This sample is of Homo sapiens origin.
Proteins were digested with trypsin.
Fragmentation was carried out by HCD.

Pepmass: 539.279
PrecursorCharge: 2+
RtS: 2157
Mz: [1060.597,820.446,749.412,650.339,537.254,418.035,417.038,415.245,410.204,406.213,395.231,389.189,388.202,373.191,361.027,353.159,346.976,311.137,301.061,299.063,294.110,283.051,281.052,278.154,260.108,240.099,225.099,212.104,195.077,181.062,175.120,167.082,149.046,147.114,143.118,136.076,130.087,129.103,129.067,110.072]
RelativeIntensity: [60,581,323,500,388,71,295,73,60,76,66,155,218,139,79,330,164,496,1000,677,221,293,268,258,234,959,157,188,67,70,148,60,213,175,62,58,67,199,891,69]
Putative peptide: (ac)-SQAVLMQMK
Conf.: near certain
PTMs: acetylation on the N-terminus
Calculated monoisotopic mass: 1076.5358 Da
Bonds covered: 7 of 8
Protein's organism: Homo sapiens
Observed mass: 1076.543 Da
Peak assignments:
m/z 147.114: y1
m/z 278.154: y2
m/z 406.213: y3
m/z 537.254: y4
m/z 650.339: y5
m/z 749.412: y6
m/z 820.446: y7
m/z 129.103: y1-H2O
m/z 130.087: y1-NH3
m/z 388.202: y3-H2O
m/z 389.189: y3-NH3
m/z 240.099: b2-H2O
m/z 311.137: b3-H2O
m/z 410.204: b4-H2O
m/z 373.191: internal LMQ